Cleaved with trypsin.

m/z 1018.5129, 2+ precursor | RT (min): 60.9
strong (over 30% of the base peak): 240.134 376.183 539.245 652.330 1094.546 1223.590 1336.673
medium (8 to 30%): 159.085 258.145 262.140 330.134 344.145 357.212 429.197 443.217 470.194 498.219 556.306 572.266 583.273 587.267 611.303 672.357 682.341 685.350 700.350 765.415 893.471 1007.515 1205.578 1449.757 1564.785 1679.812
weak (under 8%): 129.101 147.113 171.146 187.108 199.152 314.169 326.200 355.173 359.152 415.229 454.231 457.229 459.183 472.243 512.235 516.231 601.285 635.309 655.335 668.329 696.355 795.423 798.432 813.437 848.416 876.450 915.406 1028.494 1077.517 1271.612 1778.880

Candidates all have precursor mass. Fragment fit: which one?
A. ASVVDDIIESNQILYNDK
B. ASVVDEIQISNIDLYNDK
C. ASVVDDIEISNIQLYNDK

Answer: A (ASVVDDIIESNQILYNDK). b and y ions matched in the spectrum: 22 for A, 12 for B and 18 for C.

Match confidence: 0.99
Labelled peaks: y1-H2O 129.101 | y1 147.113 | int SV 187.108 | b3-H2O 240.134 | b3 258.145 | y2 262.140 | int VVD 314.169 | int DDI 344.145 | b4 357.212 | y3-NH3 359.152 | y3 376.183 | int VVDD 429.197 | b5-H2O 454.231 | int DDII 457.229 | int ESNQ 459.183 | b5 472.243 | y4 539.245 | b6 587.267 | y5-NH3 635.309 | y5 652.330 | a7 672.357 | b7-H2O 682.341 | b7 700.350 | y6 765.415 | b8-H2O 795.423 | b8 813.437 | y7-NH3 876.450 | y7 893.471 | y8 1007.515 | y9-NH3 1077.517 | y9 1094.546 | y10-H2O 1205.578 | y10 1223.590 | b12 1271.612 | y11 1336.673 | y12 1449.757 | y13 1564.785 | y14 1679.812 | y15 1778.880